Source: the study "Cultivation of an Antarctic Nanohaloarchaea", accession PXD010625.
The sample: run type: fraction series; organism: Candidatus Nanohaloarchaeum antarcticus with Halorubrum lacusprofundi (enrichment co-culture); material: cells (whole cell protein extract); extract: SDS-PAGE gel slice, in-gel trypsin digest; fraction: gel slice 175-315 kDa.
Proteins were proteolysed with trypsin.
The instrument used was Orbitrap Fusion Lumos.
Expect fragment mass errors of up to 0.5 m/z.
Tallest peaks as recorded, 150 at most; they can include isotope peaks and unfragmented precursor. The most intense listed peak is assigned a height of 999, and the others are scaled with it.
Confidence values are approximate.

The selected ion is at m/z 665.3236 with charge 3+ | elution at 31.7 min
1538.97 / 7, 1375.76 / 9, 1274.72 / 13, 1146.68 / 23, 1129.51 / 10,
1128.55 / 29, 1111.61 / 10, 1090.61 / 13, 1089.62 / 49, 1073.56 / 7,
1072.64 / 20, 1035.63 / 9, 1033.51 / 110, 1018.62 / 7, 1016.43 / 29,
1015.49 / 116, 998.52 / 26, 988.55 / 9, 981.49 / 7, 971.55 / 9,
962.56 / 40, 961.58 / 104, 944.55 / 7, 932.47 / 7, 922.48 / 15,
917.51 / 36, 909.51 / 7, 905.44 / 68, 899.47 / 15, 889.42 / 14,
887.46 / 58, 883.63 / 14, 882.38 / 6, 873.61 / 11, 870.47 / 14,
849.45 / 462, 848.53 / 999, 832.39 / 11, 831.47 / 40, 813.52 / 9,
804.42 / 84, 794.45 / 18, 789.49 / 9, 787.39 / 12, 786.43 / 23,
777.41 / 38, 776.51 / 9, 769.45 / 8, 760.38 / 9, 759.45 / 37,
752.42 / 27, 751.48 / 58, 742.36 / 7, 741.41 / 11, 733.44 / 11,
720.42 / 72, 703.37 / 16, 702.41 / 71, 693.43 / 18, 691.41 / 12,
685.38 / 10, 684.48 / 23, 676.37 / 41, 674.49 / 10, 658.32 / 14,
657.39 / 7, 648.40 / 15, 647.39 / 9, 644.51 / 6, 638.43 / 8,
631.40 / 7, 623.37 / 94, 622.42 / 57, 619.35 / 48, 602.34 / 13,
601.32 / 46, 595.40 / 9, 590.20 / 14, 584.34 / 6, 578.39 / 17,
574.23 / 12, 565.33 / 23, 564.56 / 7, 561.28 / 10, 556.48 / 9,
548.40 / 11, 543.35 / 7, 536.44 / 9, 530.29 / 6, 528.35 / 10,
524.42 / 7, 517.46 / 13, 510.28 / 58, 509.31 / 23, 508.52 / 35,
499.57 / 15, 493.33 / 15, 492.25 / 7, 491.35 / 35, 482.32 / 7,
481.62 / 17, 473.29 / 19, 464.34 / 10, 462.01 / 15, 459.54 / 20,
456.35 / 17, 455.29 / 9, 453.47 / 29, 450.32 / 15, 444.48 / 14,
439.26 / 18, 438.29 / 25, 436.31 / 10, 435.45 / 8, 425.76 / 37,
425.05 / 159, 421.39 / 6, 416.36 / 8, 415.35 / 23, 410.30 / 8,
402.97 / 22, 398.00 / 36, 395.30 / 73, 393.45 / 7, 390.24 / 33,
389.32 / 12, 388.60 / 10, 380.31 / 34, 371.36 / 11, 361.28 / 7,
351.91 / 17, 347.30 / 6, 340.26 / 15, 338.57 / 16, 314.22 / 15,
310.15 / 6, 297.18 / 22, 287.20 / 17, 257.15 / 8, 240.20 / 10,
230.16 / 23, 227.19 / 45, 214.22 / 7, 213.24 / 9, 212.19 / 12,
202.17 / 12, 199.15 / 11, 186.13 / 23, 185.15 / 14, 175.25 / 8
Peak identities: 395.30 [y3 +GYR], 622.42 [y5 +LN], 751.48 [y6 +E], 848.53 [y7 +P], 425.05 [y7++], 961.58 [y8 +L], 1089.62 [y9 +Q], 230.16 [b2 +QT], 619.35 [b5 +PEY], 720.42 [b6 +T], 777.41 [b7 +G], 905.44 [b8 +Q], 453.47 [b8++], 1033.51 [b9 +Q], 1146.68 [b10 +L], 491.35 [y4-H2O], 831.47 [y7-NH3], 438.29 [b4-H2O], 601.32 [b5-H2O], 702.41 [b6-H2O], 759.45 [b7-H2O], 887.46 [b8-H2O], 1015.49 [b9-H2O], 1128.55 [b10-H2O], 492.25 [y4-H2O M+1], 602.34 [b5-H2O M+1], 703.37 [b6-H2O M+1], 752.42 [y6 M+1], 760.38 [b7-H2O M+1], 832.39 [y7-NH3 M+1], 849.45 [y7 M+1], 962.56 [y8 M+1], 1016.43 [b9-H2O M+1], 1090.61 [y9 M+1], 1129.51 [b10-H2O M+1]
Top hit: QTPEYTGQQLPELNGYR
Estimated confidence: 0.99
Theoretical neutral mass: 1992.9541 Da
Error: -2.6 ppm
Bonds covered: 10 of 16
Precursor neutral mass: 1992.949 Da
Residues whose order the peaks leave open: Q1-T2, P3-Y5, L13-N14, G15-R17